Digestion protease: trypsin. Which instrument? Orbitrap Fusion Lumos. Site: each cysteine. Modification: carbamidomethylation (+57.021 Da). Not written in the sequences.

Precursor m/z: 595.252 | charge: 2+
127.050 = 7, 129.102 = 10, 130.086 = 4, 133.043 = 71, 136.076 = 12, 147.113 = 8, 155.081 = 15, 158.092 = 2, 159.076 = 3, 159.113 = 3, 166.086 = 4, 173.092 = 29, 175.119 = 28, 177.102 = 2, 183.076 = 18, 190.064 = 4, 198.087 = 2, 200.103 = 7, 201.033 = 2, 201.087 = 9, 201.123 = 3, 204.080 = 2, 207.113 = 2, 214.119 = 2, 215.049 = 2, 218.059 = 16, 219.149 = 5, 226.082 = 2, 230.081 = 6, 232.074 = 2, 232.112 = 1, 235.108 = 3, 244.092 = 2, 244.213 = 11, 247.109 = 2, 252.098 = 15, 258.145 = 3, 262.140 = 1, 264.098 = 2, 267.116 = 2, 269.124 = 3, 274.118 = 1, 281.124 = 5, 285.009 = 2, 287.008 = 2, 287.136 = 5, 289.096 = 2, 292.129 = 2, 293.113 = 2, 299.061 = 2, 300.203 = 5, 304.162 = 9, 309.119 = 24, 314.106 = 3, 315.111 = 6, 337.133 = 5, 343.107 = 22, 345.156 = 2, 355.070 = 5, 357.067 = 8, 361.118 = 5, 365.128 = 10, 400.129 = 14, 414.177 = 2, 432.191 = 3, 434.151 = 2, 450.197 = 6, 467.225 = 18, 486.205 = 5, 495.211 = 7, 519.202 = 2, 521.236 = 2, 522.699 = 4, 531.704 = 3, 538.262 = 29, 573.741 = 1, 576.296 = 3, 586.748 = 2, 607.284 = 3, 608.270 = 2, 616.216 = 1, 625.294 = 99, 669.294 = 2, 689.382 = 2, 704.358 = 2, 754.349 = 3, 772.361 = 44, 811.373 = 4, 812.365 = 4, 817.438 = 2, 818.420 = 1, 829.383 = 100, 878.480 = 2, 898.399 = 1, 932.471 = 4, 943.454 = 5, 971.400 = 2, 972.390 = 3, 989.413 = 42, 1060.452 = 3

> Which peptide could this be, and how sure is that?
EACGFSAYER
Match probability: 99%

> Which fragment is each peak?
829.383 y7, 625.294 y5, 133.043 imm. C(cam), 772.361 y6, 989.413 y8, 173.092 a2, 538.262 y4, 175.119 y1, 343.107 b3-H2O, 467.225 y3, 183.076 b2-H2O, 218.059 int(CG), 400.129 b4-H2O, 136.076 imm. Y, 365.128 int(CGF), 304.162 y2, 201.087 b2, 495.211 y8++, 450.197 y3-NH3, 486.205 y8-H2O++, 361.118 b3, 287.136 y2-NH3, 811.373 y7-H2O, 190.064 int(CG-CO), 812.365 y7-NH3, 607.284 y5-H2O, 235.108 int(FS), 1060.452 y9, 159.076 int(SA), 972.390 y8-NH3, 754.349 y6-H2O, 232.074 int(AC), 289.096 int(ACG), 608.270 y5-NH3, 158.092 y1-NH3, 207.113 int(FS-CO), 521.236 y4-NH3, 204.080 int(AC-CO), 293.113 int(YE), 292.129 int(GFS), 971.400 y8-H2O, 274.118 int(GFS-H2O)

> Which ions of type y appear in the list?
y1, y2, y3, y4, y5, y6, y7, y8 and y9.

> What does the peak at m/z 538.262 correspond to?
The signal at m/z 538.262 corresponds to y4, namely the last 4 residues (AYER), charge 1+.